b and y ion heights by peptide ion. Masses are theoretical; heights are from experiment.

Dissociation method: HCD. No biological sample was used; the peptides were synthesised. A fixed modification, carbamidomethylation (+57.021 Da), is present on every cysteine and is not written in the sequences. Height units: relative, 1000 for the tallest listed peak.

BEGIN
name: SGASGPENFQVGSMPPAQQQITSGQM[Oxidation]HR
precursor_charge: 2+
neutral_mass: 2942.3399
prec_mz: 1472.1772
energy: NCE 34
M/Z,Int.,Ion
175.119,949,y1
312.178,397,y2
797.891,462,y14²⁺
832.373,724,y7
847.358,386,b9
1594.775,1000,y14
END

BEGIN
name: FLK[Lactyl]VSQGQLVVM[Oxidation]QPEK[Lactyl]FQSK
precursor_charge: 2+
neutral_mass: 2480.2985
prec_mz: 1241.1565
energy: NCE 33
M/Z,Int.,Ion
147.113,42,y1
234.145,96,y2
261.160,111,b2
362.203,84,y3
461.276,1000,b3
509.272,270,y4
560.344,158,b4
647.376,43,b5
709.388,142,y5
832.456,42,b7
838.430,35,y6
935.483,872,y7
960.515,40,b8
1063.542,88,y8
1073.599,69,b9
1210.577,168,y9
1309.646,201,y10
1408.714,121,y11
END

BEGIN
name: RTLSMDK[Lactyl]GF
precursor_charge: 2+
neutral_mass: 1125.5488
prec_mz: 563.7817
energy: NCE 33
M/Z,Int.,Ion
166.086,591,y1
223.108,416,y2
258.156,18,b2
371.240,110,b3
423.224,63,y3
458.272,110,b4
481.242,36,b8²⁺
589.313,186,b5
704.340,1000,b6
904.456,469,b7
961.477,480,b8
END

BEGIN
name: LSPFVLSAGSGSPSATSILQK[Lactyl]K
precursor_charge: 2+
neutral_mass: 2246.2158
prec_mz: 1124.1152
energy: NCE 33
M/Z,Int.,Ion
201.123,305,b2
347.229,548,y2
445.245,451,b4
475.287,334,y3
544.313,697,b5
588.372,794,y4
701.456,210,y5
788.488,220,y6
889.535,239,y7
1144.657,1000,y10
1288.711,313,y12
1375.743,199,y13
1432.764,782,y14
1503.801,496,y15
1590.833,823,y16
1703.917,489,y17
END

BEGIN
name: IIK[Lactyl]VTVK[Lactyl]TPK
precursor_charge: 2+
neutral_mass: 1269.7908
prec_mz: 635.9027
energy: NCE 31
M/Z,Int.,Ion
147.113,423,y1
227.175,399,b2
244.166,440,y2
314.207,220,b5²⁺
345.213,183,y3
427.292,623,b3
514.324,5,b8²⁺
522.819,230,y8²⁺
526.360,42,b4
545.329,336,y4
579.361,140,y9²⁺
644.398,76,y5
745.445,1000,y6
844.514,775,y7
1027.640,365,b8
1044.630,991,y8
1124.693,12,b9
END